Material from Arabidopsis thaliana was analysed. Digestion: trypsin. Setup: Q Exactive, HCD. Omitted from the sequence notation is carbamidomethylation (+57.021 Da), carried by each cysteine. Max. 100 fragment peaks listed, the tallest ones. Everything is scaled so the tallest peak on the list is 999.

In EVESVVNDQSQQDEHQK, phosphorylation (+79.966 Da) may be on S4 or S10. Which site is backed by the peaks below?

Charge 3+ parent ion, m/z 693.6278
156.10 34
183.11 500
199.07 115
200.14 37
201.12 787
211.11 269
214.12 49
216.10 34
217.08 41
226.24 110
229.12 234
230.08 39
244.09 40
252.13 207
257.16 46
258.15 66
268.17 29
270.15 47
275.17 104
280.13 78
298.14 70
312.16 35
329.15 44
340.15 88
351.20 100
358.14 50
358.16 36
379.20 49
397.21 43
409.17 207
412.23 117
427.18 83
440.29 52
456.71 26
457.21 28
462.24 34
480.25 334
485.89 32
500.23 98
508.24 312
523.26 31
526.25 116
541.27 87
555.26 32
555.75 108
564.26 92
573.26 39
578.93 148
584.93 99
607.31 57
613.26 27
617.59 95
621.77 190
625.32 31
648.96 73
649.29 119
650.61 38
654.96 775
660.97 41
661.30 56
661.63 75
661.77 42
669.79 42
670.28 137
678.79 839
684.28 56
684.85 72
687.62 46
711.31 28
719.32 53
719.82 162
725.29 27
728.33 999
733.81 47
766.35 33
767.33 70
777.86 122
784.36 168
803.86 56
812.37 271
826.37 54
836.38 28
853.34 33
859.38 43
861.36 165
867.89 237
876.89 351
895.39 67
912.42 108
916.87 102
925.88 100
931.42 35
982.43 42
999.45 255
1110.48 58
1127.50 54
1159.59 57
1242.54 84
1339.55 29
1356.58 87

EVES[Phospho]VVNDQSQQDEHQK, modified at S4. When tested against y11++ at 678.79, y12++ at 728.33 and y8 at 999.45, the placement at S4 holds and the placement at S10 does not.

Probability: 99%
What each peak is: 728.33: y12++, 678.79: y11++, 201.12: a2, 876.89: y15-H3PO4++, 812.37: y14-H3PO4++, 211.11: b2-H2O, 999.45: y8, 229.12: b2, 621.77: y10++, 784.36: y6, 861.36: y14++, 719.82: y12-NH3++, 670.28: y11-NH3++, 777.86: y13++, 412.23: y3, 526.25: b5-H3PO4, 912.42: y7, 555.75: y9-NH3++, 275.17: y2, 916.87: y15-H2O++, 925.88: y15++, 500.23: y8++, 617.59: y15+++, 564.26: y9++, 340.15: b3-H2O, 1356.58: y11, 541.27: y4, 1242.54: y10, 427.18: b4-H3PO4, 661.63: precursor-H3PO4+++ M+2, 767.33: y6-NH3, 895.39: y7-NH3, 258.15: y2-NH3, 1110.48: y9-NH3, 661.30: precursor-H3PO4+++ M+1, 1127.50: y9, 719.32: y12-H2O++, 358.14: int(NDQ), 214.12: int(VN), 257.16: y2-H2O, 687.62: precursor-H2O+++, 329.15: int(VND), 669.79: y11-H2O++, 982.43: y8-NH3, 660.97: precursor-H3PO4+++, 244.09: int(DQ), 230.08: int(ND), 650.61: y16+++, 358.16: b3, 216.10: int(QS), 766.35: y6-H2O, 555.26: y9-H2O++, 625.32: b6-H3PO4, 523.26: y4-H2O, 1339.55: y11-NH3, 457.21: int(VNDQ), 613.26: y10-NH3++, 456.71: y7++